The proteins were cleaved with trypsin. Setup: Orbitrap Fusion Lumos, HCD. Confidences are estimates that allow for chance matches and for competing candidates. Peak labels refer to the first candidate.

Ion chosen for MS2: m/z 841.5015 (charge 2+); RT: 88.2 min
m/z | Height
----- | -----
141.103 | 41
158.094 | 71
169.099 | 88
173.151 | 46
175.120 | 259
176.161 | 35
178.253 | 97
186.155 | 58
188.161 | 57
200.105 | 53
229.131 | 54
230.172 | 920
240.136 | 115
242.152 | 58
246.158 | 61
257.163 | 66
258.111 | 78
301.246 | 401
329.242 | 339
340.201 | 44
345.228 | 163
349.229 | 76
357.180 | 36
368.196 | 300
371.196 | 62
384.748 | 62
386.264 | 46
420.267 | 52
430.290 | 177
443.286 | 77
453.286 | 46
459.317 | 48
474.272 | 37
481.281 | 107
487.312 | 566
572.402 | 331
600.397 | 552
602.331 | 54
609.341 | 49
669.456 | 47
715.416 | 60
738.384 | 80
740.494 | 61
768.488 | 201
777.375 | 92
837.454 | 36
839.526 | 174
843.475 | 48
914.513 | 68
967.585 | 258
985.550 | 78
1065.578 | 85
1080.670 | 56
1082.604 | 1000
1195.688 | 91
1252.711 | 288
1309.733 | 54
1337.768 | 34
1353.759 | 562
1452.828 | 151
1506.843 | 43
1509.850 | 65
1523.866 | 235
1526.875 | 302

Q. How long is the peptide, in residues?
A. 14 residues in total.

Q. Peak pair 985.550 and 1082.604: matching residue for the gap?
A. The gap amounts to 97.054; the matching residue is proline (P) at residue mass 97.053.

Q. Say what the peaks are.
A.
175.120: y1 +R
246.158: y2 +A
345.228: y3 +V
474.272: y4 +E
602.331: y5 +Q
715.416: y6 +I
843.475: y7 +Q
914.513: y8 +A
985.550: y9 +A
1082.604: y10 +P
1195.688: y11 +L
1252.711: y12 +G
1353.759: y13 +T
329.242: b1 +(+229.16)-V
430.290: b2 +T
487.312: b3 +G
600.397: b4 +L
768.488: b6 +PA
839.526: b7 +A
967.585: b8 +Q
1080.670: b9 +I
1337.768: b11 +QE
158.094: y1-17
229.131: y2-17
1065.578: y10-17
301.246: a1
459.317: a3
572.402: a4
740.494: a6
141.103: int(PA-28)
169.099: int(PA)
200.105: int(AQ)
240.136: int(PAA)
242.152: int(QI)
258.111: int(QE)
357.180: int(QEV)
368.196: int(PAAQ)
371.196: int(IQE)
481.281: int(PAAQI)
609.341: int(PAAQIQ)
230.172: whole tag

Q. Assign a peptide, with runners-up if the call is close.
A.
1. (+229.16)-VTGLPAAQIQEVAR (high, 99%)

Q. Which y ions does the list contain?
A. y1, y2, y3, y4, y5, y6, y7, y8, y9, y10, y11, y12 and y13.

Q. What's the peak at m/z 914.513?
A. It is y8 at m/z 914.513: the last 8 residues (AQIQEVAR), charge 1+.

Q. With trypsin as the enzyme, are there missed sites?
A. None were missed.